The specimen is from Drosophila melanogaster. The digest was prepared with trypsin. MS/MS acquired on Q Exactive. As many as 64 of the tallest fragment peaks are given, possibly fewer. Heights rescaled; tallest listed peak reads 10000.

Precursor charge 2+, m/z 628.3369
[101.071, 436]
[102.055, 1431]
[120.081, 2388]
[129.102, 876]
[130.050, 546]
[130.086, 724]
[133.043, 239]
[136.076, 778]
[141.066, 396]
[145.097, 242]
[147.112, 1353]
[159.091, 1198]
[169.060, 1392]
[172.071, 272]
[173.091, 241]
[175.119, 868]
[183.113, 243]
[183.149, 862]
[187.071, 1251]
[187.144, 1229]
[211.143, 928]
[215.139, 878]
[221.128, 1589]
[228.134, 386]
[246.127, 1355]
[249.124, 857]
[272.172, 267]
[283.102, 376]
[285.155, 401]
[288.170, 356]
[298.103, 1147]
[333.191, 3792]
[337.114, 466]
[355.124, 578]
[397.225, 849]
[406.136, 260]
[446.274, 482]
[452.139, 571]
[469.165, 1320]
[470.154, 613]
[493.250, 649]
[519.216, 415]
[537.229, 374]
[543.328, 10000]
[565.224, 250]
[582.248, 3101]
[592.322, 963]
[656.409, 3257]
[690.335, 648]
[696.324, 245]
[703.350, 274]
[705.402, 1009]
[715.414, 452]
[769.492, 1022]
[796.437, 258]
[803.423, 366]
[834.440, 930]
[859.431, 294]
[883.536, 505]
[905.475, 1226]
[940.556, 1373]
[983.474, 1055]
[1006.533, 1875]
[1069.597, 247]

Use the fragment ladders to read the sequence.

For precursor m/z 628.3369 and charge 2+: neutral mass 1254.659 Da.

y ladder from the C-terminus, baseline water + proton = 19.018:
y1 147.112: +128.094 = K
y2 333.191: +186.079 = W
y3 446.274: +113.083 = L/I
y4 543.328: +97.054 = P
y5 656.409: +113.081 = L/I
y6 769.492: +113.083 = L/I
y7 883.536: +114.044 = N
y8 940.556: +57.020 = G
y9 1069.597: +129.041 = E
Subtract the last y ion from the whole peptide (MH+): 186.07 = a gap (could be W, or A + D, or E + G, in either order)

Putting the steps together: (186.07 Da)EGNLLPLWK. This is not a full sequence. L is written for L/I.

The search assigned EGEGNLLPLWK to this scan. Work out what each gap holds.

EG weighs 186.064, for the gap of 186.07.
The peptide's calculated mass is 1254.661 Da.

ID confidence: high
Assigned peaks: 102.06 -> a1; 129.10 -> y1-H2O; 130.09 -> y1-NH3; 147.11 -> y1; 159.09 -> Imm-W; 169.06 -> b2-H2O; 172.07 -> int(GN); 183.15 -> int(LP-CO); 187.07 -> b2; 211.14 -> int(LP); 228.13 -> int(NL); 285.16 -> int(GNL); 298.10 -> b3-H2O; 333.19 -> y2; 355.12 -> b4-H2O; 397.23 -> int(PLW); 446.27 -> y3; 469.17 -> b5-H2O; 470.15 -> b5-NH3; 543.33 -> y4; 582.25 -> b6-H2O; 656.41 -> y5; 696.32 -> b7-NH3; 769.49 -> y6; 883.54 -> y7; 905.48 -> b9-H2O; 940.56 -> y8; 1069.60 -> y9